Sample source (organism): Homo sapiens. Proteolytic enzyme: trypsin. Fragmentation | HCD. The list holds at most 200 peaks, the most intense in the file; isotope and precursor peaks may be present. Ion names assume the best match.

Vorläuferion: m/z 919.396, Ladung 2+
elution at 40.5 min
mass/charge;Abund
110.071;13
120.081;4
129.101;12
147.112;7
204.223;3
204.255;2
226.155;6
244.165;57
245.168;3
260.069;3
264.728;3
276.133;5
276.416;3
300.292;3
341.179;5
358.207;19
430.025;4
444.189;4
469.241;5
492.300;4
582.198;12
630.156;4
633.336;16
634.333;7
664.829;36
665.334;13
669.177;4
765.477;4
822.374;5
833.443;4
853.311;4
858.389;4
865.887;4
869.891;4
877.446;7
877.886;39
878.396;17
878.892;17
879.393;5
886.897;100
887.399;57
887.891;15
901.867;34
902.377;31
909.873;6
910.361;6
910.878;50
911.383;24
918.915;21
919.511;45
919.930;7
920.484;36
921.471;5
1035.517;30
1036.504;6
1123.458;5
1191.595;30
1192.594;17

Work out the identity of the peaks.
887.399: prec-CH4SO^2
244.165: y2
910.878: prec-NH3^2
664.829: y12^2
1191.595: y11
1035.517: y9
911.383: prec-NH3^2 iso1
358.207: y3
1192.594: y11 iso1
633.336: y5
665.334: y12^2 iso1
110.071: H immonium
129.101: y1-H2O
147.112: y1
226.155: y2-H2O
469.241: y4-NH3
341.179: y3-NH3
276.133: int FQ
120.081: F immonium
833.443: y7
245.168: y2 iso1

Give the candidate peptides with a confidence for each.
C(cam)SM(ox)DHGVDSSIFQNPK 99%

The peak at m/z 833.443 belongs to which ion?
m/z 833.443 = y7; the last 7 residues (SIFQNPK), charge 1+.

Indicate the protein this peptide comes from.
Activating signal cointegrator 1 complex subunit 1 (ASCC1, Q8N9N2), residues 189 to 204.